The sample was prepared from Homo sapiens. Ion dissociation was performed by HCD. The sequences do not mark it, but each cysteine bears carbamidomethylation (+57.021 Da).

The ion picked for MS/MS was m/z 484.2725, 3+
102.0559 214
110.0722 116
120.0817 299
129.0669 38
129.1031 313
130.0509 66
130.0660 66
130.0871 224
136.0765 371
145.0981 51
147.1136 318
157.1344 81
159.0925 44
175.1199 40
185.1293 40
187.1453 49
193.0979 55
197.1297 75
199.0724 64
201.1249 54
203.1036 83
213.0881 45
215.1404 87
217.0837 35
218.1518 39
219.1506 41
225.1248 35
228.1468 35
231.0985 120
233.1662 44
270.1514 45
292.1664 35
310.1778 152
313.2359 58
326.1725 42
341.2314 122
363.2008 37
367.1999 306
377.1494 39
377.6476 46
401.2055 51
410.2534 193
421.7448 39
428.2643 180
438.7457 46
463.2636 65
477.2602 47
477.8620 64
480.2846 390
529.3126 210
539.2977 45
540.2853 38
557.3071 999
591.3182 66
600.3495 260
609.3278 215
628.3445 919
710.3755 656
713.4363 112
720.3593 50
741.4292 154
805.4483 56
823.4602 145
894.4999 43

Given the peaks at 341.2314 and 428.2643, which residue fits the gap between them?
Gap 87.0329: serine (S), residue mass 87.0320.

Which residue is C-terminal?
Lysine, symbol K.

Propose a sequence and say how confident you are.
RALSEALTELGYK
Confidence: 99%

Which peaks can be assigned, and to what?
557.3071 b5+
628.3445 b6+
710.3755 y6+
480.2846 y4+
136.0765 Y immonium
147.1136 y1+
129.1031 y1-H2O+
367.1999 y3+
600.3495 a6+
130.0871 y1-NH3+
609.3278 y5+
102.0559 E immonium
529.3126 a5+
410.2534 b4-H2O+
428.2643 b4+
741.4292 b7+
310.1778 y2+
823.4602 y7+
341.2314 b3+
231.0985 int(TE)
713.4363 a7+
215.1404 int(LT)
203.1036 int(TE-CO)
157.1344 int(AL-CO)
197.1297 int(LT-H2O)
591.3182 y5-H2O+
199.0724 int(SE-H2O)
313.2359 a3+
805.4483 y7-H2O+
201.1249 int(LS)
401.2055 int(ALSE)
187.1453 int(LT-CO)
477.2602 b9-H2O++
438.7457 y8-H2O++
213.0881 int(TE-H2O)
270.1514 b5-H2O++
539.2977 b5-H2O+
894.4999 y8+
185.1293 int(AL)
421.7448 b8++
540.2853 b5-NH3+
228.1468 b2+
292.1664 y2-H2O+
217.0837 int(SE)

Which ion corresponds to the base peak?
Identity of m/z 557.3071: b5+ - the first 5 residues (RALSE), charge 1+.

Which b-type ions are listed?
b2, b3, b4, b5, b6, b7 and b8.

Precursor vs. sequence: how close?
Computed m/z 484.2682, giving +8.9 ppm error.

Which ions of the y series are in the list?
y1, y2, y3, y4, y5, y6, y7 and y8.